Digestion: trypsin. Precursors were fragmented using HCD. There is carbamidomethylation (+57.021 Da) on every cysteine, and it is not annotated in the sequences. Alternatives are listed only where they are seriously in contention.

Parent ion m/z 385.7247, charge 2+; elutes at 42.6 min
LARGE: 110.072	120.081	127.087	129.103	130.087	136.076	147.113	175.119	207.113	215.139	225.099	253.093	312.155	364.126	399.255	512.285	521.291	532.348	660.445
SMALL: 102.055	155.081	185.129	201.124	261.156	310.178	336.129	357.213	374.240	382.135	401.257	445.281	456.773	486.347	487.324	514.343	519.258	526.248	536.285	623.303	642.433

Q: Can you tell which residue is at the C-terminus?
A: Lysine [K].

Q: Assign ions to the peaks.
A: 129.103 y1-H2O | 147.113 y1 | 130.087 y1-NH3 | 127.087 a2 | 155.081 b2 | 261.156 y2 | 102.055 imm. E | 374.240 y3 | 487.324 y4 | 357.213 y6^2

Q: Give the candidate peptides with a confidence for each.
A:
1. GPELLNK - strong, 85%
2. GPEILNK - very weak, 10%

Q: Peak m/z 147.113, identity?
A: m/z 147.113 is y1: the last residue (K), charge 1+.

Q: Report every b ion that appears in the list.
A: b2.

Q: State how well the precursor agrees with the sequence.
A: With a calculated m/z of 385.7240, the error comes to +1.9 ppm.